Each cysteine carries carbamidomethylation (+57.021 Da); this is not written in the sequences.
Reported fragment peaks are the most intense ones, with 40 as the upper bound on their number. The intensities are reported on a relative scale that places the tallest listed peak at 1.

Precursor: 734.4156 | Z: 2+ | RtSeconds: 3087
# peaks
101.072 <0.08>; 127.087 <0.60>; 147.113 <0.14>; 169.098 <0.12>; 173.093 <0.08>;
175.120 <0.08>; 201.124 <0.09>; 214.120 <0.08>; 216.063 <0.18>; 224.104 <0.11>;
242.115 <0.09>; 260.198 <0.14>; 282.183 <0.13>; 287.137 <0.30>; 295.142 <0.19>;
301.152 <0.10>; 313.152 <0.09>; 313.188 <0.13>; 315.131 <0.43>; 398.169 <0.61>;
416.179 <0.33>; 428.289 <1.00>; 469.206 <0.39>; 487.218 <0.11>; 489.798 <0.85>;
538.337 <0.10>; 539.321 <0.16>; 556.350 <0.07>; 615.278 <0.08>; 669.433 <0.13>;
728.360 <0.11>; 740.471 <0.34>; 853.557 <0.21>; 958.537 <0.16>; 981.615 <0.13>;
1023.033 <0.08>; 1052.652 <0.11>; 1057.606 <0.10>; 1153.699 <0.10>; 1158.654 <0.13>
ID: [Carbamyl]-GDVTAQIALQPALK
Confidence: high
Lower-ranked matches: none in contention
Mods: carbamylation on the N-terminus | Elemental formula: C64H110N18O21 | Calculated monoisotopic mass: 1466.8093 Da | Precursor mass error: +5.0 ppm | Bonds covered: 11 of 13 | Source protein: Superoxide dismutase [Mn], mitochondrial (SOD2, P04179) | Protein's organism: Homo sapiens | Neutral mass: 1466.817 Da | Order taken from the database: G1-D2, P11-A12
Peak annotations:
101.072	Q immonium
147.113	y1
169.098	int PA
173.093	int TA
201.124	int VT
216.063	b2
260.198	y2
282.183	int PAL
287.137	a3
301.152	int TAQ
313.188	int AQI
315.131	b3
398.169	b4-H2O
416.179	b4
428.289	y4
469.206	b5-H2O
487.218	b5
539.321	y5-NH3
556.350	y5
615.278	b6
669.433	y6
728.360	b7
740.471	y7
853.557	y8
981.615	y9
1052.652	y10
1153.699	y11

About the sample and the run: The sample was taken from Homo sapiens. Conditions of this sample: clinical group: histologically normal; time: adult; material: heart; extract: basic reversed-phase peptide fractionation; method: basic reversed-phase fractionation, LTQ Orbitrap Velos; fraction: 13. The protease used was trypsin. Fragmentation | HCD.